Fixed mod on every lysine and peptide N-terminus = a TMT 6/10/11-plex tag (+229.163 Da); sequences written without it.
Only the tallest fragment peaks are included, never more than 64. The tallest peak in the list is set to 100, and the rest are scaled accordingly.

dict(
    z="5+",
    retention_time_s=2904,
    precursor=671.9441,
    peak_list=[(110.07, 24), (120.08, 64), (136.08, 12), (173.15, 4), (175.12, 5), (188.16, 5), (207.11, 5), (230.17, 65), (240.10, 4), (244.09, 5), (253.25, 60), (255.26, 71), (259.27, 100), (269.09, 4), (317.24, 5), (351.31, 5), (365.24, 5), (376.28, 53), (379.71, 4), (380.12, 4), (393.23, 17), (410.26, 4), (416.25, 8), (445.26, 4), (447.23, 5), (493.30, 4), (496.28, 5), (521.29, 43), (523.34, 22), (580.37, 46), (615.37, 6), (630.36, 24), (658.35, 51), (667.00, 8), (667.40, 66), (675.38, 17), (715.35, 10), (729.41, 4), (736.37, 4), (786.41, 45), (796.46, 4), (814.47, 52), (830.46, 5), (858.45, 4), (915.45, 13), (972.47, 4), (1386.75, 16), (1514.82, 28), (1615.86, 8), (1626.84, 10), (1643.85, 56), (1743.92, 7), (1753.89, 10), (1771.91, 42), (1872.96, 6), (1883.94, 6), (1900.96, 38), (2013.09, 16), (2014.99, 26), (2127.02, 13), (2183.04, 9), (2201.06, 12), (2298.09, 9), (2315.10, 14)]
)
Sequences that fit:
1. YQHQQ[+0.9840]GGKQEQENEGNNIFSGFK | 98%
Modified residues: deamidation on Q5; Elemental formula: C138[13C]12H226N37[15N]3O47; Precursor mass error: +0.1 ppm; Backbone bonds with an ion: 20 of 22; Observed mass: 3354.684 Da
Identified fragments: 667.40 = y4, 230.17 = cleaved tag, 120.08 = imm. F, 1643.85 = b10, 376.28 = y1, 814.47 = y5, 658.35 = b3, 580.37 = y3, 786.41 = b4, 521.29 = b2, 1771.91 = b11, 1900.96 = b12, 1514.82 = b9, 2014.99 = b13, 110.07 = imm. H, 630.36 = a3, 523.34 = y2, 393.23 = b1, 1386.75 = b8, 2315.10 = b16, 915.45 = b5, 2127.02 = b14-NH3, 136.08 = imm. Y, 2201.06 = b15, 715.35 = b14³⁺, 1753.89 = b11-H2O, 1626.84 = b10-NH3, 2298.09 = b16-NH3, 2183.04 = b15-H2O, 1615.86 = a10, 1743.92 = a11, 615.37 = int KQE, 1883.94 = b12-NH3, 1872.96 = a12, 244.09 = int EN, 365.24 = a1, 972.47 = b6, 493.30 = a2, 796.46 = y5-H2O

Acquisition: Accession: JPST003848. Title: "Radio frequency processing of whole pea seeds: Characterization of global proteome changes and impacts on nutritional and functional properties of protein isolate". Taxonomy: Lathyrus oleraceus subsp. oleraceus. Sample conditions: material: seed protein isolate. Enzymatic digestion was performed using trypsin. Tandem mass spectra were obtained on Q Exactive.